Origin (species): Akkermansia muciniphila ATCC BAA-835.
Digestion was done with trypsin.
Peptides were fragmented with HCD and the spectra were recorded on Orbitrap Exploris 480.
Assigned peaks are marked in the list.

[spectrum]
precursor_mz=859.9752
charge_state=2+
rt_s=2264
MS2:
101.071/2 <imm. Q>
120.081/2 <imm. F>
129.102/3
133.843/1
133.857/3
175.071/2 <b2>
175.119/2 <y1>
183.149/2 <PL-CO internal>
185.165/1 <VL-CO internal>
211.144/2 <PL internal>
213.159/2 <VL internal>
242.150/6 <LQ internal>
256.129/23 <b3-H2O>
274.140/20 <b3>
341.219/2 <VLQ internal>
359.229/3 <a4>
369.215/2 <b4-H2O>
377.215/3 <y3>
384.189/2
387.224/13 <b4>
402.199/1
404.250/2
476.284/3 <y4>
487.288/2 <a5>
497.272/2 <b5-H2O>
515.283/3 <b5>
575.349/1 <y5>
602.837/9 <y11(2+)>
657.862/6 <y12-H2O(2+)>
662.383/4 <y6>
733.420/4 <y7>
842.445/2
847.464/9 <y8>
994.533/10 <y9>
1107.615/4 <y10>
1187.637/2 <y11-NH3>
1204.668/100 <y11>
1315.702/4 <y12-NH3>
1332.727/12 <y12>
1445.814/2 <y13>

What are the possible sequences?
SSVLQPLFNASVVTTR (prob. 99%)

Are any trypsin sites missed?
It has none.

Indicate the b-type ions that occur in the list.
b2, b3, b4 and b5.

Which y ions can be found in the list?
y1, y3, y4, y5, y6, y7, y8, y9, y10, y11, y12 and y13.

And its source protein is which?
Outer membrane autotransporter barrel domain protein (Amuc_1283, B2URM3), residues 2871 to 2886; the same sequence is also encoded elsewhere (other genes: 4).